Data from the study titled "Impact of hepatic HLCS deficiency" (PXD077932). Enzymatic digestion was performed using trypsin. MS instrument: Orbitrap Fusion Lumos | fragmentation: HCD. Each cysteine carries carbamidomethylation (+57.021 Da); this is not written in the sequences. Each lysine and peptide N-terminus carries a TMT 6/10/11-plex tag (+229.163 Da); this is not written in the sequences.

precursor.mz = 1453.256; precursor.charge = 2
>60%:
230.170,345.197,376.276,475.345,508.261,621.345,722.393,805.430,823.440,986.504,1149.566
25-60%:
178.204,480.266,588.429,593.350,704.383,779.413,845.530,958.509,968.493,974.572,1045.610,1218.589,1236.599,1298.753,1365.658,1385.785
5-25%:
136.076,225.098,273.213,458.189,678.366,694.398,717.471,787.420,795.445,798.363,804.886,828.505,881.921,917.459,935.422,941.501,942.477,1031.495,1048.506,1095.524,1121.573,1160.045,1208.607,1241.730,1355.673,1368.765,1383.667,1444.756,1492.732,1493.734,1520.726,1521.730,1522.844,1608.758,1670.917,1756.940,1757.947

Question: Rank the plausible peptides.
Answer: DYLTTYYSFHSGPVAEQEIVK - 0.99

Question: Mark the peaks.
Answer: imm(Y) at 136.08 | internal HS at 225.10 | whole tag at 230.17 | b_1 at 345.20 | y_1 at 376.28 | internal AEQE at 458.19 | y_2 at 475.35 | a_2 at 480.27 | b_2 at 508.26 | y_3 at 588.43 | a_3 at 593.35 | b_3 at 621.35 | a_4 at 694.40 | b_4-H2O at 704.38 | y_4 at 717.47 | b_4 at 722.39 | a_5 at 795.45 | b_5-H2O at 805.43 | b_5 at 823.44 | y_5-NH3 at 828.51 | y_5 at 845.53 | a_6 at 958.51 | b_6-H2O at 968.49 | y_6 at 974.57 | b_6 at 986.50 | y_7 at 1045.61 | a_7 at 1121.57 | b_7 at 1149.57 | a_8 at 1208.61 | b_8-H2O at 1218.59 | b_8 at 1236.60 | y_9 at 1241.73 | y_10 at 1298.75 | a_9 at 1355.67 | b_9-H2O at 1365.66 | y_11-NH3 at 1368.77 | b_9 at 1383.67 | y_11 at 1385.79 | a_10 at 1492.73 | a_10 13C at 1493.73 | b_10 at 1520.73 | b_10 13C at 1521.73 | y_12 at 1522.84 | y_14 at 1756.94 | y_14 13C at 1757.95

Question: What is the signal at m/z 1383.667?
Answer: What appears at m/z 1383.667 is b_9, namely the first 9 residues (DYLTTYYSF), charge 1+.

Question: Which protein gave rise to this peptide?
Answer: Indolethylamine N-methyltransferase (Inmt, P40936), residues 20 to 40.

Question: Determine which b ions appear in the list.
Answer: b1, b2, b3, b4, b5, b6, b7, b8, b9 and b10.